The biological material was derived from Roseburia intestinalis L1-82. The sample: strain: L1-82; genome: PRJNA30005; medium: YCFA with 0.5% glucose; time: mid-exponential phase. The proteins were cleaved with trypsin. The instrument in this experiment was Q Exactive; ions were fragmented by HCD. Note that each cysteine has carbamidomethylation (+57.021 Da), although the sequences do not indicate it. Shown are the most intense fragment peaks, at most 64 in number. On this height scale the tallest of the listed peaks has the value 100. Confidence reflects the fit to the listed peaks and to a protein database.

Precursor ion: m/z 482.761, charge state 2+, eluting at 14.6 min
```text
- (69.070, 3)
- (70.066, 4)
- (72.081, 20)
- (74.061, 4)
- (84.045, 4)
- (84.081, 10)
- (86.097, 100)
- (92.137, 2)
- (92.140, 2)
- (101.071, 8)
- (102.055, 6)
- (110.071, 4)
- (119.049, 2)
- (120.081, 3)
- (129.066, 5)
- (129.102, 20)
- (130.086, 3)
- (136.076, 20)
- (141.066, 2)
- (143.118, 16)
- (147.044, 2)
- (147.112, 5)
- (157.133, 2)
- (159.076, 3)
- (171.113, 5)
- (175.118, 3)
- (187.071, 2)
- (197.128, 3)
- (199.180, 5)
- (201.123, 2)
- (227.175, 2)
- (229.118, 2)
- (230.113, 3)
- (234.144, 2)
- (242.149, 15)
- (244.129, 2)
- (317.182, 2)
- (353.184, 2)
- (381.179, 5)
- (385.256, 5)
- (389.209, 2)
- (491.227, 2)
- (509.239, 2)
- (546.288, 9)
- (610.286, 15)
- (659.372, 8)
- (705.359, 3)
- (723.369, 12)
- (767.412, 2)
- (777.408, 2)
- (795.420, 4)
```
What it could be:
* GAILTQM(+15.99)SK - 0.99
Elemental formula: C40H73N11O14S
Theoretical neutral mass: 963.5059 Da
Matched intensity: 66%
Backbone bonds with an ion: 7 of 8
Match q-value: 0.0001
Observed mass: 963.507 Da
Order taken from the database: G1-A2
Fragment annotation:
  86.097 Imm-L/I
  129.102 y1-H2O
  610.286 y5
  242.149 b3
  723.369 y6
  84.081 Imm-K-NH3
  546.288 y5-CH4SO
  101.071 a2
  659.372 y6-CH4SO
  199.180 int IL-CO
  381.179 y3
  129.066 b2
  147.112 y1
  84.045 Imm-Q-NH3
  74.061 Imm-T
  130.086 y1-NH3
  230.113 int TQ
  705.359 y6-H2O
  353.184 y6-H2O(2+)
  509.239 y4
  317.182 y3-CH4SO
  234.144 y2
  227.175 int IL
  491.227 y4-H2O